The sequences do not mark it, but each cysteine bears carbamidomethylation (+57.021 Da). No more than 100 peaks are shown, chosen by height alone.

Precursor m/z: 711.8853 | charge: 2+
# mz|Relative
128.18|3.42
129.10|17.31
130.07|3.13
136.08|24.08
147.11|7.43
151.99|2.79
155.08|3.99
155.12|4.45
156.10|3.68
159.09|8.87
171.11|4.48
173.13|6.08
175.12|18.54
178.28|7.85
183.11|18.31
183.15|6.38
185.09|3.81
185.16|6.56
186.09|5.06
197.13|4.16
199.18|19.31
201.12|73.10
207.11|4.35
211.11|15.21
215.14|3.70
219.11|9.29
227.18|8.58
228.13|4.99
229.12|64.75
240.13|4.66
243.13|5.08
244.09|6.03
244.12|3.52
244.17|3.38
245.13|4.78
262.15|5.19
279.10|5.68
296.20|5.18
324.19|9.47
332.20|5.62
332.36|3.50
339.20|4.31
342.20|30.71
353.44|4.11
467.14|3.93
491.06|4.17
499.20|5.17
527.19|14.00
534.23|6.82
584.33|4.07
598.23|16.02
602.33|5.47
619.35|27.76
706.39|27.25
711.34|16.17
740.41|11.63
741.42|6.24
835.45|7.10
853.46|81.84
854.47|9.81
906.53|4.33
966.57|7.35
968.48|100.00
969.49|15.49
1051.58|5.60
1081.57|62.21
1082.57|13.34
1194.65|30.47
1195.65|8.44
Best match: EVLLDFSPFLSR (99%)
Mods: none
Elemental formula: C67H103N15O19
Error: +0.4 ppm
Backbone bonds with an ion: 8 of 11
Order taken from the database: E1-V2, P8-L10
Explained peaks:
  175.12 y1
  185.09 int. SP
  199.18 int. LL-CO
  201.12 a2
  211.11 b2-H2O
  227.18 int. LL
  229.12 b2
  245.13 y2-NH3
  262.15 y2
  324.19 b3-H2O
  342.20 b3
  602.33 y5-NH3
  619.35 y5
  706.39 y6
  835.45 y7-H2O
  853.46 y7
  968.48 y8
  969.49 y8 iso1
  1081.57 y9
  1082.57 y9 iso1
  1194.65 y10
  1195.65 y10 iso1

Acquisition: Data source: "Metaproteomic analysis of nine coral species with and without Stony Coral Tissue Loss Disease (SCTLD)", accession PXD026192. The sample: organism: Dichocoenia stokesii; material: coral nubbin (tissue with skeleton). The digestion used trypsin. Instrument used: Orbitrap Fusion Lumos.